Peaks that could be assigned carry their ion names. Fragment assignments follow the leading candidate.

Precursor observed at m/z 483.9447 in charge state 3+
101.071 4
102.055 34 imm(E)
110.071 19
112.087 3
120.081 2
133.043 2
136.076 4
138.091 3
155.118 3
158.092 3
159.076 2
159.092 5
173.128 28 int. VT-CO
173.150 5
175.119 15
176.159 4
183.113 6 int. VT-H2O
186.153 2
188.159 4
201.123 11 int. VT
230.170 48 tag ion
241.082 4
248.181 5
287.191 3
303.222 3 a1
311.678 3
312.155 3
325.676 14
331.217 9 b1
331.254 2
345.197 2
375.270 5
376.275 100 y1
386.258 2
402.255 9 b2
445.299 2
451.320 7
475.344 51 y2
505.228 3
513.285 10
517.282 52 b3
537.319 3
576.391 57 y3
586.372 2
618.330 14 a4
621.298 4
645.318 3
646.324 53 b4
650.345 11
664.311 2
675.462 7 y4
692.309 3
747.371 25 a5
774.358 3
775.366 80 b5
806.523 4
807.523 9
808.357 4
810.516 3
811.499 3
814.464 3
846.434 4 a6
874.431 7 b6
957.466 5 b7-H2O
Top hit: [TMT6plex]-TADEEVTVK[TMT6plex], 99%
Modified residues: a TMT 6/10/11-plex tag on the N-terminus and a TMT 6/10/11-plex tag on K9; Chemical formula: C57[13C]8H110N12[15N]2O22; Bond coverage: 8 of 8; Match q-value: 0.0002; Taxon: Equus caballus; Observed mass: 1448.812 Da; Cleavage: one end was not made by the enzyme; Order not fixed by the main ion series: none

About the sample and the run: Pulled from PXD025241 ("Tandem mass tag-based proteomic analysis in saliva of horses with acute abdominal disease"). Source organism: Equus caballus. The sample: material: saliva; mixed conditions: acute abdominal disease and healthy horses with pooled internal standard. Proteolysis: trypsin. MS/MS acquired on Q Exactive Plus.